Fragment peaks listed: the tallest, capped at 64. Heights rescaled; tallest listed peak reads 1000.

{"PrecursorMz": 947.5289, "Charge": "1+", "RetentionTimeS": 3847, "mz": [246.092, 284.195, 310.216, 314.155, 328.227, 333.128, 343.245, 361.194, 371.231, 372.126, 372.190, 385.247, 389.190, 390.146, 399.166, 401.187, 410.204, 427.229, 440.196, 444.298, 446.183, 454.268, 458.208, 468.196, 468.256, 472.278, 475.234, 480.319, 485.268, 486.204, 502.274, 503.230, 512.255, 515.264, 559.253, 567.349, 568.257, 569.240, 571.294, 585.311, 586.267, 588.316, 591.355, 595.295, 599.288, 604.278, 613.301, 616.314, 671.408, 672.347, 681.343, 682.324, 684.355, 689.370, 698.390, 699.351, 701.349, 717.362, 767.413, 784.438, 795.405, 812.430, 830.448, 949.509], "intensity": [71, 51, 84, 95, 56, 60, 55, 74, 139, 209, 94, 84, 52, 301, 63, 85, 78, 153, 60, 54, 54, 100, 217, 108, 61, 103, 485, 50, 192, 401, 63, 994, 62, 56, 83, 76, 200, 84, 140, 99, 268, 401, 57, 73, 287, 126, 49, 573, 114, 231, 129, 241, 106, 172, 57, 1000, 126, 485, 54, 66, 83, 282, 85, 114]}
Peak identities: 246.092: b2, 333.128: b3, 390.146: b4, 503.230: b5, 616.314: b6, 717.362: b7, 830.448: b8, 486.204: b5-NH3, 599.288: b6-NH3, 699.351: b7-H2O, 812.430: b8-H2O, 475.234: a5, 588.316: a6, 689.370: a7, 284.195: int(GLI), 310.216: int(LIT-H2O), 328.227: int(LIT), 371.231: int(SGLI), 385.247: int(GLIT), 389.190: int(MSGL)
Putative IDs:
  NMSGLITIV: 0.99
Elemental formula: C41H74N10O13S
Calculated mass: 946.5158 Da
Mass error: +6.2 ppm
Cleavages seen: 7 of 8
Order not fixed by the main ion series: N1-M2

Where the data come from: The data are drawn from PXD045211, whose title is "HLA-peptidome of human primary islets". Organism(s): Homo sapiens. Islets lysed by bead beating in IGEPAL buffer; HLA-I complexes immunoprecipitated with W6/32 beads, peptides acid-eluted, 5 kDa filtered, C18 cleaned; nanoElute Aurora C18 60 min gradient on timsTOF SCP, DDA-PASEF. Experimental condition: material: pancreatic islets; clinical group: non-diabetic donor; treatment: none (untreated); extract: HLA class I-bound peptides (W6/32 immunoprecipitation). Keep in mind that nobody digested this sample with a protease before measuring it. Mass spectrometer used: timsTOF SCP.